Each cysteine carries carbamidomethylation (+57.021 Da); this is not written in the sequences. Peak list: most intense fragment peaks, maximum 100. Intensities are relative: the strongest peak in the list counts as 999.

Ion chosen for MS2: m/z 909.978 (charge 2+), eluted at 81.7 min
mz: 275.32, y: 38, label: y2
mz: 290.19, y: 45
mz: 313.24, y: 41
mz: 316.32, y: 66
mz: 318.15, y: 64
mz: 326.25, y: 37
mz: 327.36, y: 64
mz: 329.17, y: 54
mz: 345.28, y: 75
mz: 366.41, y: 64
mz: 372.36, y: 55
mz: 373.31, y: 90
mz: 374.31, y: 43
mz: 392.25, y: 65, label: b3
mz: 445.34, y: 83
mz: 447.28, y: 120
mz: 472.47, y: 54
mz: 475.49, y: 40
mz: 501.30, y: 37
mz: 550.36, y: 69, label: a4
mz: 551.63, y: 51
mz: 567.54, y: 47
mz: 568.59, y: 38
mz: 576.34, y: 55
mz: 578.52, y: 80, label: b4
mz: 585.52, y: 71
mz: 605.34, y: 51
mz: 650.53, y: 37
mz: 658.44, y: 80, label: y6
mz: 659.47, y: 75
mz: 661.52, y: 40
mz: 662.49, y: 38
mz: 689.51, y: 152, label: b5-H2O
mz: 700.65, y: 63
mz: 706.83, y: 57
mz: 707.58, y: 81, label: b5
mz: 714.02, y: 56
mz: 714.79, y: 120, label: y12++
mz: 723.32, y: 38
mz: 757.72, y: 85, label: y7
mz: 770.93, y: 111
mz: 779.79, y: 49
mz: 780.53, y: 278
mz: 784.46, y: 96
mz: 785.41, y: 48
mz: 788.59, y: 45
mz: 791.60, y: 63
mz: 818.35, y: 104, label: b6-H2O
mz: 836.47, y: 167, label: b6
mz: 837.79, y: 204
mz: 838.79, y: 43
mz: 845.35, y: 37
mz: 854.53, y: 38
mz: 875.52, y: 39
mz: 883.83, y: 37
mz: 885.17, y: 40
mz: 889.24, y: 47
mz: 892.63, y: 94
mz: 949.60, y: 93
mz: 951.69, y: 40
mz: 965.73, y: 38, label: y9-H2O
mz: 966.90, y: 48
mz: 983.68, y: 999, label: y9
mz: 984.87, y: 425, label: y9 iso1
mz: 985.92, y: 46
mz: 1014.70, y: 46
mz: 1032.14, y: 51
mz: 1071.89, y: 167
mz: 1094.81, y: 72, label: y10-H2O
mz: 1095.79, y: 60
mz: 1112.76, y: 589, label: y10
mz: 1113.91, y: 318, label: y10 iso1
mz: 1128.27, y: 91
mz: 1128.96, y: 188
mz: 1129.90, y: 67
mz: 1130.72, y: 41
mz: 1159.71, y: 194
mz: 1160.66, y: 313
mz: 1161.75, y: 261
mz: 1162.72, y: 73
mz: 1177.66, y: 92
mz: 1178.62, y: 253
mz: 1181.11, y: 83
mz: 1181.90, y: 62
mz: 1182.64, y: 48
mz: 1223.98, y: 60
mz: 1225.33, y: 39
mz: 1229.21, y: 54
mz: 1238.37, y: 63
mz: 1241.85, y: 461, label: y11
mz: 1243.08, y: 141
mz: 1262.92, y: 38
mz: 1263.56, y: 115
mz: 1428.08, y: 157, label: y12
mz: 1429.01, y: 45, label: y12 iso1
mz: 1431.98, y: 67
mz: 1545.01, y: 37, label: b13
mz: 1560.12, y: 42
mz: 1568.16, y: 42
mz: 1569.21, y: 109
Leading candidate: LFMWEEPEVQAALKK
Assignment confidence: 0.99
Other contenders: none close
PTMs: none
Share of listed intensity explained: 41%
Bonds covered: 7 of 14
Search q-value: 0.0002
From protein: C->U-editing enzyme APOBEC-2 (Apobec2, Q9WV35)
Organism: Mus musculus
Observed mass: 1817.941 Da

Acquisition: This sample is of Mus musculus origin. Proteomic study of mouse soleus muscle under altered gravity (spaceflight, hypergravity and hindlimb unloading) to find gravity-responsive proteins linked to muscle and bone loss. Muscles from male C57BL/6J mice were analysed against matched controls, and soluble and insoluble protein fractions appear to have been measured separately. Digestion: trypsin. For these measurements the instrument was LTQ Orbitrap Elite and fragmentation was done by CID. The fragment scans are low resolution (about ±0.5 m/z).